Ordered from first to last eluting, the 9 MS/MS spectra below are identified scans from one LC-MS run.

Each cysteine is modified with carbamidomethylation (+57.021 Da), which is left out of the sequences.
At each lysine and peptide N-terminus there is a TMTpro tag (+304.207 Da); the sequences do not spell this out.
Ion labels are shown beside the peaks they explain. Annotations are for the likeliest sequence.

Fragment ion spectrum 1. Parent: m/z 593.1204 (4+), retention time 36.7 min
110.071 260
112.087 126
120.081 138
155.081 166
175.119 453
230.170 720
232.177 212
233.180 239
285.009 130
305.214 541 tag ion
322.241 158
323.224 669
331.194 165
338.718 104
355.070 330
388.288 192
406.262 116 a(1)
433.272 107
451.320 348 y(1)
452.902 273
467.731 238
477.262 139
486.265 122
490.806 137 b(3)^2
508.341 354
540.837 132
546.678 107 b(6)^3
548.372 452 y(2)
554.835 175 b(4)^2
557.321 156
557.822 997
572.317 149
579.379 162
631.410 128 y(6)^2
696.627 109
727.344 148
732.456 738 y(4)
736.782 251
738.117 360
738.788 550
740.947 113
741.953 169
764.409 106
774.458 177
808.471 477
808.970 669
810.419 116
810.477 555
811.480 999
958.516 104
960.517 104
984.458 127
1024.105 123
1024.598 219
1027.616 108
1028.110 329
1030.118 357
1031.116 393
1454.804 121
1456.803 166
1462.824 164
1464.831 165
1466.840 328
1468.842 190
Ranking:
#1 EKNQPKPSPK	good
PTMs: only the fixed ones | Calculated mass: 2368.4585 Da | Backbone bonds with an ion: 5 of 9 | Protein match: Alpha-2-macroglobulin receptor-associated protein (LRPAP1, P30533) | Protein positions: 38-47 | Species: Homo sapiens

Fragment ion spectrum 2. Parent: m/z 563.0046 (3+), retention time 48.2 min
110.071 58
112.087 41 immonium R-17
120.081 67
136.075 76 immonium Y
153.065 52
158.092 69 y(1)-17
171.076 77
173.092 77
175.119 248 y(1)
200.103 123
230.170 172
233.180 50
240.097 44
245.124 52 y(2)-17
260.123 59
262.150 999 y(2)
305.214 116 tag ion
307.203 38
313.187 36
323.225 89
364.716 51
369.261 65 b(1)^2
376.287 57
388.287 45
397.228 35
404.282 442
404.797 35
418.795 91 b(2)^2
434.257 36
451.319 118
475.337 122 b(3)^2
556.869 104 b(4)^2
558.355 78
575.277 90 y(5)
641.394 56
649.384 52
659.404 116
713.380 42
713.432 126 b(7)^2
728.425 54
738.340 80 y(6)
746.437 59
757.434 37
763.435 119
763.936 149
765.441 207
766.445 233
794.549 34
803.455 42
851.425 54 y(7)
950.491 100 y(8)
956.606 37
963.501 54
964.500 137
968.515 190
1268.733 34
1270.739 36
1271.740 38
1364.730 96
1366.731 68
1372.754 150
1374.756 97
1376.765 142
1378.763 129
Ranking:
#1 KVIYPTDSR	firm
PTMs: only the fixed ones | Calculated mass: 1685.9962 Da | Backbone bonds with an ion: 6 of 8 | Protein match: Choline transporter-like protein 2 (SLC44A2, Q8IWA5) | Protein positions: 62-70 | Species: Homo sapiens

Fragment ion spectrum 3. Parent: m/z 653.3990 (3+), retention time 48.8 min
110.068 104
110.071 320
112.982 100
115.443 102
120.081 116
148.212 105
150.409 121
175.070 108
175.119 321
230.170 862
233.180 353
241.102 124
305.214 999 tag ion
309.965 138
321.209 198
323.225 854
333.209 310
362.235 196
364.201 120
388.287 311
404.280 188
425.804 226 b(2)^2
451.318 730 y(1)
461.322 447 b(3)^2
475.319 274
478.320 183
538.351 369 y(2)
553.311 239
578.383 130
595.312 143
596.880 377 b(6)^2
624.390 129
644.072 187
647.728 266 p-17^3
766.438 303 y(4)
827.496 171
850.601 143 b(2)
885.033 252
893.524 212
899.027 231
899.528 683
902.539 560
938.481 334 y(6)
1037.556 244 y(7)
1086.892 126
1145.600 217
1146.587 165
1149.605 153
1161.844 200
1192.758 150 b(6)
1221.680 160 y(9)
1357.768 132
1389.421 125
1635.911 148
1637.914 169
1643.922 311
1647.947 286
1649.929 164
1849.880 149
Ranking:
#1 KLAVGDNNSK	firm
PTMs: only the fixed ones | Calculated mass: 1957.1778 Da | Backbone bonds with an ion: 7 of 9 | Protein match: Ras GTPase-activating-like protein IQGAP1 (IQGAP1, P46940) | Protein positions: 675-684 | Species: Homo sapiens

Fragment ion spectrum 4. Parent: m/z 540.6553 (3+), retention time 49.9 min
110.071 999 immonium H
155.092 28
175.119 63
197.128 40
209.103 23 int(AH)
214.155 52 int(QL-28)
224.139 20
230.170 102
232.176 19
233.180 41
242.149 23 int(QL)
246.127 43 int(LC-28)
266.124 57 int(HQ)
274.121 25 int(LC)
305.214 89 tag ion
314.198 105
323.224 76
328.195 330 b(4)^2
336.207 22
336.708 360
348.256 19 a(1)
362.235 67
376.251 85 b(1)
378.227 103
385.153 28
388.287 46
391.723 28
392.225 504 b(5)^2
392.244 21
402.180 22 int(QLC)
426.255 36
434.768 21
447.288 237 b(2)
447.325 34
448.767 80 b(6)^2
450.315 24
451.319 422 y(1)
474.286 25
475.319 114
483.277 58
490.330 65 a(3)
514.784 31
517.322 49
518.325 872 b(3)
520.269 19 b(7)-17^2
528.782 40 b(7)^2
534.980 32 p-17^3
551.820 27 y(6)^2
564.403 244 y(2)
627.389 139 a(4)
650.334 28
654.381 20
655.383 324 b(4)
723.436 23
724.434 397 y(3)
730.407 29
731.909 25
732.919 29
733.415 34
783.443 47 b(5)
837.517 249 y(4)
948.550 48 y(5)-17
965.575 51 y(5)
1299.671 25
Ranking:
#1 AAAHQLCLK	firm
PTMs: only the fixed ones | Calculated mass: 1618.9474 Da | Backbone bonds with an ion: 8 of 8 | Protein match: PDZ and LIM domain protein 3 (PDLIM3, Q53GG5) | Protein positions: 71-79 | Species: Homo sapiens

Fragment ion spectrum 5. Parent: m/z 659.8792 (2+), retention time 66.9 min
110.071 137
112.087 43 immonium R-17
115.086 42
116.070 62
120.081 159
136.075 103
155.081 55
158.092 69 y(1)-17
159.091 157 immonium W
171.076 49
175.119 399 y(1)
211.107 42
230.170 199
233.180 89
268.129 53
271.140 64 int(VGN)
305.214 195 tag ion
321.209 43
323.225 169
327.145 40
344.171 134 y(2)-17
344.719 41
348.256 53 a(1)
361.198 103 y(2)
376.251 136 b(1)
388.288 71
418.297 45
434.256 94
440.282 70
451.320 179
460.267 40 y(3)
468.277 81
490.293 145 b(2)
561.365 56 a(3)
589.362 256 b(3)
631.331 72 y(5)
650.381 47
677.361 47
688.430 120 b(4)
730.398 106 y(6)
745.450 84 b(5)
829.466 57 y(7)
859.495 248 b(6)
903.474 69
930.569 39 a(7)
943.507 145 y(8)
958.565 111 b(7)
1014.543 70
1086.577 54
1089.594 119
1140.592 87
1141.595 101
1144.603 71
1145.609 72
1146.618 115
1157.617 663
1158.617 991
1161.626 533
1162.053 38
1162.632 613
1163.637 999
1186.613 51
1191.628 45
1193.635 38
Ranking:
#1 ANVVGNVWR	firm
PTMs: only the fixed ones | Calculated mass: 1317.7478 Da | Backbone bonds with an ion: 8 of 8 | Protein match: Mannosyl-oligosaccharide glucosidase (MOGS, Q13724) | Protein positions: 789-797 | Species: Homo sapiens

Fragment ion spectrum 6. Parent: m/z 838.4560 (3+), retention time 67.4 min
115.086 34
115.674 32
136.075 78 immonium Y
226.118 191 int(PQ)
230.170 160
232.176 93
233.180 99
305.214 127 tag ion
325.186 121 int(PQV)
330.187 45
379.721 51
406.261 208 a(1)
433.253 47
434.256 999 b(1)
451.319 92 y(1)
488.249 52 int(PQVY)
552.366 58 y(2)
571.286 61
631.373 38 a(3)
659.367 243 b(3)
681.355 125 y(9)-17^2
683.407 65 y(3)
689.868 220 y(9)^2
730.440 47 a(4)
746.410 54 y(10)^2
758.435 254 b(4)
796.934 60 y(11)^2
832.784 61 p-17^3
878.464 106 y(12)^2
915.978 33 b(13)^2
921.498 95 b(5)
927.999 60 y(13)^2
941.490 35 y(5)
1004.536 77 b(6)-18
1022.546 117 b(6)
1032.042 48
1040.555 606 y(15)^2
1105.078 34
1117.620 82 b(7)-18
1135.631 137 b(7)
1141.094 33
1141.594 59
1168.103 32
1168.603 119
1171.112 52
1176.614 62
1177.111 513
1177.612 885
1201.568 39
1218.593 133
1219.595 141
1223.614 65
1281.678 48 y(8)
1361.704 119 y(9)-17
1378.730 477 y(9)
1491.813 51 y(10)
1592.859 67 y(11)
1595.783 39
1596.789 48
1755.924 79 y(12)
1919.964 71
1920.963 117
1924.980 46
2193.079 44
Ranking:
#1 EPQVYTLPPSREEMTK	firm
PTMs: only the fixed ones | Calculated mass: 2512.3493 Da | Backbone bonds with an ion: 11 of 15

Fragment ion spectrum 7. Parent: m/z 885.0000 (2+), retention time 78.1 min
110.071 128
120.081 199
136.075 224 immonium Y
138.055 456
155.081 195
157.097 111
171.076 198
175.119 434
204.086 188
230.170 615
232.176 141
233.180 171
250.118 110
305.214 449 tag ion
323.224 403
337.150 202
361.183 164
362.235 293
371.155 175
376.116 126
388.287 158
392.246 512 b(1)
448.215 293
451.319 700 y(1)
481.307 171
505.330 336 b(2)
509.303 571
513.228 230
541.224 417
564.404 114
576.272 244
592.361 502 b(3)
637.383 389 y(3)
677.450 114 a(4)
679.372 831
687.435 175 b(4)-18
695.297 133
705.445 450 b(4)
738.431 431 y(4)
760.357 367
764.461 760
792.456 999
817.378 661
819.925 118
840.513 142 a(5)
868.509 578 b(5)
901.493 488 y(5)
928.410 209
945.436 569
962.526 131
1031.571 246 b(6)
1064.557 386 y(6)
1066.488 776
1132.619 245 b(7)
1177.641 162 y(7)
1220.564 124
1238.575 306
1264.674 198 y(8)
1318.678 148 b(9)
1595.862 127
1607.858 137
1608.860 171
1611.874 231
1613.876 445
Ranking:
#1 SISLYYTGEK	firm
PTMs: only the fixed ones | Calculated mass: 1767.9904 Da | Backbone bonds with an ion: 8 of 9 | Protein match: Nucleolin (NCL, P19338) | Protein positions: 458-467 | Species: Homo sapiens

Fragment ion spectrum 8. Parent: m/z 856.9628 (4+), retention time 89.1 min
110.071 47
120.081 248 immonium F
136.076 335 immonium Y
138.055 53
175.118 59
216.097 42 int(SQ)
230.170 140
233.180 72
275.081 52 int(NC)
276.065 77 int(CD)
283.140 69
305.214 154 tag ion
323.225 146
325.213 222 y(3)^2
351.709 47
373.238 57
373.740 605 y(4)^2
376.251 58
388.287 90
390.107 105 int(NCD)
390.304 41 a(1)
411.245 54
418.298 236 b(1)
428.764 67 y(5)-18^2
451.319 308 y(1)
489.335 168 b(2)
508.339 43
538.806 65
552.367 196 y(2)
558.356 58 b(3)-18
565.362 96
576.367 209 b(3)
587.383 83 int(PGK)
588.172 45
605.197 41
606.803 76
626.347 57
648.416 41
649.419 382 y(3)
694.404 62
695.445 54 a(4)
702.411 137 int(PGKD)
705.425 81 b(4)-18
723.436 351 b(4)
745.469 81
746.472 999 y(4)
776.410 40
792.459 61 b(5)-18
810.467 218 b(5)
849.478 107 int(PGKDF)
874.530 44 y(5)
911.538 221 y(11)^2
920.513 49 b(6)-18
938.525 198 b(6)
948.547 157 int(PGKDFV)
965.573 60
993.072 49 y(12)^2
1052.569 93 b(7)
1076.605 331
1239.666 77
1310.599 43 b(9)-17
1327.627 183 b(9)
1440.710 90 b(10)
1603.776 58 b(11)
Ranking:
#1 IASFSQNCDIYPGKDFVQPPTK	firm
PTMs: only the fixed ones | Calculated mass: 3423.8318 Da | Backbone bonds with an ion: 15 of 21 | Protein match: Kininogen-1 (KNG1, P01042) | Protein positions: 241-262 | Species: Homo sapiens

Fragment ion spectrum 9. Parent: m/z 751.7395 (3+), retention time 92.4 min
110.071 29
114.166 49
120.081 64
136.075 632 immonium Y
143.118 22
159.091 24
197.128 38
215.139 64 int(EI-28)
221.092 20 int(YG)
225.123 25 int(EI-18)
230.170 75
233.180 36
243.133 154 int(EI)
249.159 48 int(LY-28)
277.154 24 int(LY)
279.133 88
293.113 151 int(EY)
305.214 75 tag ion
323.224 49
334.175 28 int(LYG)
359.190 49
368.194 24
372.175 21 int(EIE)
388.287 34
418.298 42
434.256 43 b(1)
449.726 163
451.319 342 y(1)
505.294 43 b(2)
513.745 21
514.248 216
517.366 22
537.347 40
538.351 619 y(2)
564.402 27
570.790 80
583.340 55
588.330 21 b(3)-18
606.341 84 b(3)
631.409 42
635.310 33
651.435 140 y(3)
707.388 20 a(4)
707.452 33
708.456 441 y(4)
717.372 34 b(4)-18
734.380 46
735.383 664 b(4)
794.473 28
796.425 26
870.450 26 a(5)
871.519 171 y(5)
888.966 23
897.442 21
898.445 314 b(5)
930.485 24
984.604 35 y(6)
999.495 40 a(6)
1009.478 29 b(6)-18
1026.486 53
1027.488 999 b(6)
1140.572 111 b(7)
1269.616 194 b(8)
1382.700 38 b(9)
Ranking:
#1 EATEYEIELYGISK	firm
PTMs: only the fixed ones | Calculated mass: 2252.2073 Da | Backbone bonds with an ion: 13 of 13 | Protein match: Tenascin (TNC, P24821) | Protein positions: 1682-1695 | Species: Homo sapiens

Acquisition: The analysed material came from Homo sapiens. The proteins had been digested by trypsin. Setup: Orbitrap Exploris 480, HCD.